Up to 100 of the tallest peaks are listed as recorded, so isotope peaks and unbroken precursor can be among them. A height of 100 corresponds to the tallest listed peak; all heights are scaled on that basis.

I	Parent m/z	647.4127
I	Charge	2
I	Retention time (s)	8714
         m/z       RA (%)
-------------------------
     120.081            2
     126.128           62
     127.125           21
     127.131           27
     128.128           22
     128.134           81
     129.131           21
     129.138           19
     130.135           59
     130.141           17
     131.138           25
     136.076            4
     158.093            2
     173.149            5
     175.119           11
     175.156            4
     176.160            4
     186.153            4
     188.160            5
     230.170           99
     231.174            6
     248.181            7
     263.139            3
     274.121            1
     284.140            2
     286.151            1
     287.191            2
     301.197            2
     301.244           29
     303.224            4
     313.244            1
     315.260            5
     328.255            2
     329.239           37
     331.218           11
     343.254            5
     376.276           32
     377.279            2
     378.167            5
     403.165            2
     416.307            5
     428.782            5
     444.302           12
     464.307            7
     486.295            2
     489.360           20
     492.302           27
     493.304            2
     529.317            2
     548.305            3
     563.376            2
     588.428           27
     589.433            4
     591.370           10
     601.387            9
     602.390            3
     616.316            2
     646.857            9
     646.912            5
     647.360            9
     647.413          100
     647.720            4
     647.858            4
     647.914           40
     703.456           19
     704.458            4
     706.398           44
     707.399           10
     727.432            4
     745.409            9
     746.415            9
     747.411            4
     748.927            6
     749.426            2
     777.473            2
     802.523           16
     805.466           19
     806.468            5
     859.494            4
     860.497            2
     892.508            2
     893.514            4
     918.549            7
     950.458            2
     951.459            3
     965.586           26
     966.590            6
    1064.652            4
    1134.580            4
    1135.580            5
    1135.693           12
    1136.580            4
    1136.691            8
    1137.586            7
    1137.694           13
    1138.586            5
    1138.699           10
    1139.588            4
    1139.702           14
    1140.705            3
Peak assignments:
376.28  y1 +K[TMT6plex]
489.36  y2 +L
588.43  y3 +V
703.46  y4 +D
802.52  y5 +V
965.59  y6 +Y
329.24  b1 +[TMT6plex]-V
492.30  b2 +Y
591.37  b3 +V
706.40  b4 +D
805.47  b5 +V
918.55  b6 +L
301.24  a1
464.31  a2
563.38  a3
777.47  a5
647.41  precursor++
263.14  int YV
378.17  int YVD
136.08  immonium Y
230.17  tag ion
126.13  reporter
127.13  reporter
127.13  reporter
128.13  reporter
128.13  reporter
129.13  reporter
129.14  reporter
130.14  reporter
130.14  reporter
131.14  reporter
231.17  tag ion iso1
377.28  y1 iso1
493.30  b2 iso1
589.43  y3 iso1
647.91  precursor++ iso1
704.46  y4 iso1
707.40  b4 iso1
806.47  b5 iso1
966.59  y6 iso1
Interpretation: [TMT6plex]-VYVDVLK[TMT6plex] (prob. 99%)
Modifications: a TMT 6/10/11-plex tag on the N-terminus and a TMT 6/10/11-plex tag on K7 | Precursor mass error: -0.1 ppm | Backbone bonds with an ion: 6 of 6 | Precursor neutral mass: 1292.811 Da

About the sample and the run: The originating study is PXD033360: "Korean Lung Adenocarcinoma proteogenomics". Material from Homo sapiens was analysed. The sample: material: lung tissue; clinical group: never-smoker lung adenocarcinoma without EGFR or ALK alteration; extract: tryptic peptides, high-pH reversed-phase fraction, global proteome; fraction: 10. Peptides were generated by digestion with trypsin. Fragment spectra were generated by HCD and measured on Q Exactive.